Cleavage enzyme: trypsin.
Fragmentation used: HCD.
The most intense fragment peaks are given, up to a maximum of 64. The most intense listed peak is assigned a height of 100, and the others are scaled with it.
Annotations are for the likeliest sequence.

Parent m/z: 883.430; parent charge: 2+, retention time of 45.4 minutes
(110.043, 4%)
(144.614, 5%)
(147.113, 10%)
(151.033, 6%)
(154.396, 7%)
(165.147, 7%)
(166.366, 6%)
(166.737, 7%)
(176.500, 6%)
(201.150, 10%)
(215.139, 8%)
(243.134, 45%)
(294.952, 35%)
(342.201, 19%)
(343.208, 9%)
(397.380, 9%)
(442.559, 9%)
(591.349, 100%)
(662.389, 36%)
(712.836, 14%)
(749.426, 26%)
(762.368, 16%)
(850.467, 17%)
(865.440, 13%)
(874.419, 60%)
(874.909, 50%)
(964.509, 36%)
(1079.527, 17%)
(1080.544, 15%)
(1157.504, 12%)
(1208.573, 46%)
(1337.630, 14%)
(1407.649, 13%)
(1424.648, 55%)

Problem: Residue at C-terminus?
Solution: Lysine, written K.

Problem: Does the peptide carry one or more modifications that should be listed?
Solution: Yes, namely deamidation on Q1.

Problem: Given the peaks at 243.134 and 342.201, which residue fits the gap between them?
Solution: Peak-to-peak difference 99.067; matches valine (V), residue mass 99.068.

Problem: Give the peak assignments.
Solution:
147.11 → y1 +K
591.35 → y5
662.39 → y6 +A
749.43 → y7 +S
850.47 → y8 +T
964.51 → y9 +N
1079.53 → y10 +D
1208.57 → y11 +E
1337.63 → y12 +E
1424.65 → y13 +S
712.84 → y13++
762.37 → y14++ +V
243.13 → b2 +Q[Deamidated]L
342.20 → b3 +V
1407.65 → y13-NH3
1157.50 → b11-H2O
215.14 → a2
874.42 → precursor-H2O++
874.91 → precursor-NH3++

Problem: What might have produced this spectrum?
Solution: Q[Deamidated]LVSEEDNTSAPSLFK (99%)

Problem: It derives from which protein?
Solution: Conserved oligomeric Golgi complex subunit 1 (COG1, Q8WTW3), residues 956 to 971.

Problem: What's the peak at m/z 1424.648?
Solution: At m/z 1424.648: y13, corresponding to the last 13 residues (SEEDNTSAPSLFK), charge 1+.

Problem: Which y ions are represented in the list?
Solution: y1, y5, y6, y7, y8, y9, y10, y11, y12, y13 and y14.